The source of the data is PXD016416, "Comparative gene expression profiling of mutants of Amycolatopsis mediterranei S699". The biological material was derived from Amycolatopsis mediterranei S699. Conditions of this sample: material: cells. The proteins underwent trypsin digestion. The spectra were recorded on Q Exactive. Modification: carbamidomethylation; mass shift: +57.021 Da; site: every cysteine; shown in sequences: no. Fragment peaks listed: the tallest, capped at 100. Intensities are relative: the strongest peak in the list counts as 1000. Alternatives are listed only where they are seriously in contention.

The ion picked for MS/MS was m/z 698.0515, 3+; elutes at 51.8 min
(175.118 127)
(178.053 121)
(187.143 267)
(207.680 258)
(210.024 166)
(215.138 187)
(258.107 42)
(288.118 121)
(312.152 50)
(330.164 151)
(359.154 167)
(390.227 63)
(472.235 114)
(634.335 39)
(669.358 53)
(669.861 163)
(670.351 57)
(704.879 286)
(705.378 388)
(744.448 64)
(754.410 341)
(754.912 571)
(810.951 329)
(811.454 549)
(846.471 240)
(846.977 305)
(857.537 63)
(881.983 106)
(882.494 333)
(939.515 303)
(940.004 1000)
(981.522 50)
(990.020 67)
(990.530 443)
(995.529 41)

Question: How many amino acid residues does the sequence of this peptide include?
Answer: It contains 20 residues.

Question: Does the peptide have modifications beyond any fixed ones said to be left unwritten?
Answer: None to report.

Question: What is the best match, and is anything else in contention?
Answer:
1. ITDAALVAAATLSDRYITAR	99%

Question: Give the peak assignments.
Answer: 175.118 (y1); 390.227 (y6^2+); 669.358 (y12^2+); 704.879 (y13^2+); 754.410 (y14^2+); 810.951 (y15^2+); 846.471 (y16^2+); 881.983 (y17^2+); 990.020 (y19^2+); 215.138 (b2); 330.164 (b3); 472.235 (b5); 312.152 (b3-H2O); 187.143 (a2); 258.107 (int. DAA); 288.118 (int. TDA); 359.154 (int. TDAA); 705.378 (y13^2+ 13C); 754.912 (y14^2+ 13C); 811.454 (y15^2+ 13C); 846.977 (y16^2+ 13C)

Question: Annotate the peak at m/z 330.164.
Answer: m/z 330.164 corresponds to b3, i.e. the first 3 residues (ITD), charge 1+.

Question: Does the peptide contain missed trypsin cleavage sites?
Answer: Count: 1. Location: after R15.